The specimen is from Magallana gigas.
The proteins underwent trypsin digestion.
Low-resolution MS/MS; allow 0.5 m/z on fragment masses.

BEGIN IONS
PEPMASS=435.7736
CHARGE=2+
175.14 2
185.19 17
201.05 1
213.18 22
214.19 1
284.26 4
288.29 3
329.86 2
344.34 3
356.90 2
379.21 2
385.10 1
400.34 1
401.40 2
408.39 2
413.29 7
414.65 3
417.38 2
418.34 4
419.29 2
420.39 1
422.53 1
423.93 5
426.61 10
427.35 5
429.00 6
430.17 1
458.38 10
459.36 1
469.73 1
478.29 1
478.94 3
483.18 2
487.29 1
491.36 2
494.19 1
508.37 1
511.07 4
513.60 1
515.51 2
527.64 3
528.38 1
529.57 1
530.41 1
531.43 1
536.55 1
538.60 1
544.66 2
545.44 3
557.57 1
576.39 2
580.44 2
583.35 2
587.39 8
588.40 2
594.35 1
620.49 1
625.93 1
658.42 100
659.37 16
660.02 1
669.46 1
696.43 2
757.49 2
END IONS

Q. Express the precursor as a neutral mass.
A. Evaluating 2 × (m/z − 1.00728) gives 869.533 Da.

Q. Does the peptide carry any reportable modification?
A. None to report.

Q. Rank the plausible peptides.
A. LVAEGILR
Reliability: 0.99
Lower-ranked matches: n/a

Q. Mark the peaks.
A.
658.42 y6
213.18 b2
185.19 a2
659.37 y6 13C
426.61 parent-H2O 2+
458.38 y4
587.39 y5
413.29 b4
284.26 b3
288.29 y2
175.14 y1
329.86 y6 2+
757.49 y7
583.35 b6
588.40 y5 13C
459.36 y4 13C

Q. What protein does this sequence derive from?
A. Tudor domain-containing protein 7 (CGI_10018436, K1QZD2), residues 586 to 593 (other genes whose proteins hold it: 1).

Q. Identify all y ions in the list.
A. y1, y2, y4, y5, y6 and y7.

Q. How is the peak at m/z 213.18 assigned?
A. The ion at m/z 213.18 is b2, corresponding to the first 2 residues (LV), charge 1+.